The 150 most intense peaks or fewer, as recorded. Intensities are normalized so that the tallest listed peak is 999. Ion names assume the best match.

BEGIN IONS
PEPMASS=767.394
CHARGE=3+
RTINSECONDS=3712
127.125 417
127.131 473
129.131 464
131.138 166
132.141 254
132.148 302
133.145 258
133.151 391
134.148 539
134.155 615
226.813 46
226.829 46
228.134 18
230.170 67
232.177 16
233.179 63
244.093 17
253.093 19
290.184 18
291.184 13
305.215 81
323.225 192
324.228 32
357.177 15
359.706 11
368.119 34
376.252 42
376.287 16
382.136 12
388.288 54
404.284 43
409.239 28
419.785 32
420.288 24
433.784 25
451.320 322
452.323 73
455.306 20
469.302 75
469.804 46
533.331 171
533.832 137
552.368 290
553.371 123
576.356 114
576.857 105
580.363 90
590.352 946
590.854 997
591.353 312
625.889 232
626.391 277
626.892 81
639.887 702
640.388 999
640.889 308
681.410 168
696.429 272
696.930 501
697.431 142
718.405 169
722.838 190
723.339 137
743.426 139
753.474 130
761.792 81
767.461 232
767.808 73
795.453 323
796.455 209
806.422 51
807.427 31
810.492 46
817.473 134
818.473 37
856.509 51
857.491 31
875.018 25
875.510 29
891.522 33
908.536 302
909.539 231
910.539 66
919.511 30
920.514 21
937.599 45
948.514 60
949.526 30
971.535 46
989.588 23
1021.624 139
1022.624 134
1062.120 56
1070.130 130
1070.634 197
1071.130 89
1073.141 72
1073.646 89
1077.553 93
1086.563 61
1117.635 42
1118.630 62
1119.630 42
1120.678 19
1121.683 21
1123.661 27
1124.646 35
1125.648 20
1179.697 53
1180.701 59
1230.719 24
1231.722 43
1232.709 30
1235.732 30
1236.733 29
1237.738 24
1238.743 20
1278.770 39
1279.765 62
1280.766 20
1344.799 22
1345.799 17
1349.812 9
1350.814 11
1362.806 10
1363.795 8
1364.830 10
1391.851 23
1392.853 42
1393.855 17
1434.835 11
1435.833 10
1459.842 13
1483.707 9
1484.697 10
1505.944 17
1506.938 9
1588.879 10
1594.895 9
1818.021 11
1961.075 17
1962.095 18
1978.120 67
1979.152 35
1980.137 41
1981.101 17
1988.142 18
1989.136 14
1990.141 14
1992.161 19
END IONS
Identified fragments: 451.32 = y1 +K(+304.21); 580.36 = y2 +E; 743.43 = y3 +Y; 856.51 = y4 +L; 971.54 = y5 +D; 1086.56 = y6 +D; 1483.71 = y9 +MEH; 404.28 = b1 +(+304.21)-V; 718.41 = b4 +NAE; 817.47 = b5 +V; 948.51 = b6 +M; 1077.55 = b7 +E; 722.84 = b10^2+ +HDD; 376.29 = a1; 920.51 = a6; 305.22 = intact tag; 127.13 = reporter; 127.13 = reporter; 129.13 = reporter; 131.14 = reporter; 132.14 = reporter; 132.15 = reporter; 133.15 = reporter; 133.15 = reporter; 134.15 = reporter; 134.16 = reporter; 452.32 = y1 M+1; 723.34 = b10^2+ M+1; 818.47 = b5 M+1; 949.53 = b6 M+1; 1484.70 = y9 M+1
Proposed peptides:
- (+304.21)-VNAEVMEHDDLYEK(+304.21) (90%)
Modifications: a TMTpro tag on the N-terminus and a TMTpro tag on K14; Formula: C88[13C]14H160N20[15N]4O33S; Bond coverage: 11 of 13; Protein: Serine aminopeptidase S33 domain-containing protein (Bd0878, Q6MPH6); Protein's organism: Bdellovibrio bacteriovorus; Residues whose order the peaks leave open: N2-E4

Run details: Taxon: Bdellovibrio bacteriovorus HD100. Sample conditions: strain: HD100 and K-12 MG1655; material: cell pellet; genotype: wild type; medium: Ca/HEPES buffer. Enzyme: trypsin. MS instrument: Orbitrap Fusion Lumos.